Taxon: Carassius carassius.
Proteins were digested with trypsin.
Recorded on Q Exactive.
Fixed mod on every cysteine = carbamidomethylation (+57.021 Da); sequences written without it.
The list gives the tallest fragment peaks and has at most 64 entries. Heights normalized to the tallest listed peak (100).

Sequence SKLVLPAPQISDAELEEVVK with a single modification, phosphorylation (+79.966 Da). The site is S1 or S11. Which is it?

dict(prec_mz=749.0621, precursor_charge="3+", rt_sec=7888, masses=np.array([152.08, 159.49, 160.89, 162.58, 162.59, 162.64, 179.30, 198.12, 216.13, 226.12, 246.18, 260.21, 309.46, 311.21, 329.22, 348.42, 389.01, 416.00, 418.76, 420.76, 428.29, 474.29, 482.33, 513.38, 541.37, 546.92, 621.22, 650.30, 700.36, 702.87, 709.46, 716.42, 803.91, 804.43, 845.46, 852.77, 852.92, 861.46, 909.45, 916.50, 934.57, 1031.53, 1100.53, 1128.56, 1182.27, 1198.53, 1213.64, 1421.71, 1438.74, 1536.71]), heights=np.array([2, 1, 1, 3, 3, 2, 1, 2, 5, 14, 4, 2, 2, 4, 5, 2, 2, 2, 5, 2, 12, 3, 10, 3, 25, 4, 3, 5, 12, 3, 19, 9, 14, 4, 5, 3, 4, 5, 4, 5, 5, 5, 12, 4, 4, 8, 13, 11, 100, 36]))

Position of the modification: S11. Written out: SKLVLPAPQIS(+79.97)DAELEEVVK. The modification must be on S11, not on S1, to fit b5 at 541.37, b7 at 709.46 and y13 at 1536.71.

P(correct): 99%
Explained peaks:
m/z 246.18: y2
m/z 474.29: y4
m/z 716.42: y6
m/z 845.46: y7
m/z 916.50: y8
m/z 1031.53: y9
m/z 1198.53: y10
m/z 1536.71: y13
m/z 852.92: y15^2
m/z 909.45: y16^2
m/z 216.13: b2
m/z 329.22: b3
m/z 428.29: b4
m/z 541.37: b5
m/z 709.46: b7
m/z 934.57: b9
m/z 1100.53: y10-98
m/z 1213.64: y11-98
m/z 1438.74: y13-98
m/z 803.91: y15-98^2
m/z 198.12: b2-18
m/z 311.21: b3-18
m/z 513.38: a5
m/z 226.12: int PQ